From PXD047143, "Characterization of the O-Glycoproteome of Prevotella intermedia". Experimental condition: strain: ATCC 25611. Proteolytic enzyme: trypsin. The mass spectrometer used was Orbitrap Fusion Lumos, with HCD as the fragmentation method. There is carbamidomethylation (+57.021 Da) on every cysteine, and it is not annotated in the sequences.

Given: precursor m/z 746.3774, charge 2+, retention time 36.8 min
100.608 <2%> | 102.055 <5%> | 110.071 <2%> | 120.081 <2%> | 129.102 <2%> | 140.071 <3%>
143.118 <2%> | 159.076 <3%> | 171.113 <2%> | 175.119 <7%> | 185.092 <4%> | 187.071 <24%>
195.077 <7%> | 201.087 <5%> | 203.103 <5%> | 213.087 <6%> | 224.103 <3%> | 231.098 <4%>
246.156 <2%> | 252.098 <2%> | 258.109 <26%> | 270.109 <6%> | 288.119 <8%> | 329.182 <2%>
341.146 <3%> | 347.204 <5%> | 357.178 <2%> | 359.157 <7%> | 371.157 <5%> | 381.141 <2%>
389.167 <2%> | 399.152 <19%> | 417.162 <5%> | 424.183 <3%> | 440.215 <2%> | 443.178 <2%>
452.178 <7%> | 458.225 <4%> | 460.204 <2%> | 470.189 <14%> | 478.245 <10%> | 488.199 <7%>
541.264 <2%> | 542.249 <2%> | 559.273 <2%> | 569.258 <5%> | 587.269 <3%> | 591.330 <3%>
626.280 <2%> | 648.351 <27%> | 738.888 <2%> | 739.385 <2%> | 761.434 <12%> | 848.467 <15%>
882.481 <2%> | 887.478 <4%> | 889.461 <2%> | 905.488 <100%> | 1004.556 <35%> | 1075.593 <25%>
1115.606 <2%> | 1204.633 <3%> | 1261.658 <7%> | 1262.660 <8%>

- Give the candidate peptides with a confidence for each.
  ETGEAVGSIGIMTAR
Probability: 99%

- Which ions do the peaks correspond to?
  102.055	a1
143.118	int. AV-CO
159.076	int. TG
171.113	int. AV
175.119	y1
187.071	int. GE
201.087	int. EA
203.103	a2
213.087	b2-H2O
231.098	b2
246.156	y2
258.109	int. GEA
270.109	b3-H2O
288.119	b3
347.204	y3
357.178	int. GEAV
359.157	int. TGEA
389.167	a4
399.152	b4-H2O
417.162	b4
460.204	a5
470.189	b5-H2O
478.245	y4
488.199	b5
559.273	a6
569.258	b6-H2O
587.269	b6
591.330	y5
626.280	b7-H2O
648.351	y6
761.434	y7
848.467	y8
887.478	y9-H2O
905.488	y9
1004.556	y10
1075.593	y11
1204.633	y12
1261.658	y13
1262.660	y13 isotope